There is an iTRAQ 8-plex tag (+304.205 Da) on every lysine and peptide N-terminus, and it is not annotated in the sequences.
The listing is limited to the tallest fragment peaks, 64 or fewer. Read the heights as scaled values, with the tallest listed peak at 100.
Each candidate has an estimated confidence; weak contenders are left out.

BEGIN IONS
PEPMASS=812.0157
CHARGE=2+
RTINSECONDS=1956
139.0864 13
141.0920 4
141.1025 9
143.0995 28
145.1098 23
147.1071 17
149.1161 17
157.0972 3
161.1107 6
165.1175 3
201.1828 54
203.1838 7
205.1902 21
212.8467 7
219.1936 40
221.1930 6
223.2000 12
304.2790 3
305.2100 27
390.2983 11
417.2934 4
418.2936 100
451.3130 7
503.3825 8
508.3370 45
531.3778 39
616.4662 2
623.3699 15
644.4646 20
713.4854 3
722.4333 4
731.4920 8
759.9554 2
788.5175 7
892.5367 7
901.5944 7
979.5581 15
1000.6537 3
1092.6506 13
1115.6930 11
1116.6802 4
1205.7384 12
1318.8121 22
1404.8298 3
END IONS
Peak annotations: intact tag (305.2100), a1+ (390.2983), b1+ (418.2936), y1+ (451.3130), a2+ (503.3825), y2+ (508.3370), b2+ (531.3778), a3+ (616.4662), y3+ (623.3699), b3+ (644.4646), b4-H2O+ (713.4854), y4+ (722.4333), b4+ (731.4920), b5+ (788.5175), y6+ (892.5367), b6+ (901.5944), y7+ (979.5581), b7+ (1000.6537), y8+ (1092.6506), b8+ (1115.6930), y9+ (1205.7384)
Best match: LILSGLVDGK - 0.99
Calculated monoisotopic mass: 1622.0228 Da
Share of listed intensity explained: 54%
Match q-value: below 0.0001
Protein match: Non-selective voltage-gated ion channel VDAC2 (A0A3Q1EJC2)
Measured neutral mass: 1622.017 Da
Order taken from the database: none

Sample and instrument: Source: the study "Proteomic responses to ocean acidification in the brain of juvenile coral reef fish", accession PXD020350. Biological source: Acanthochromis polyacanthus. The sample: material: whole brain; time: juvenile, 5 weeks old; extract: protein, tryptic peptides, SCX fractionated; mixed channels: control and elevated CO2 (short-term, long-term, inter-generational) for sensitive and tolerant parental phenotypes. The protease used was trypsin. MS/MS acquired on Q Exactive HF.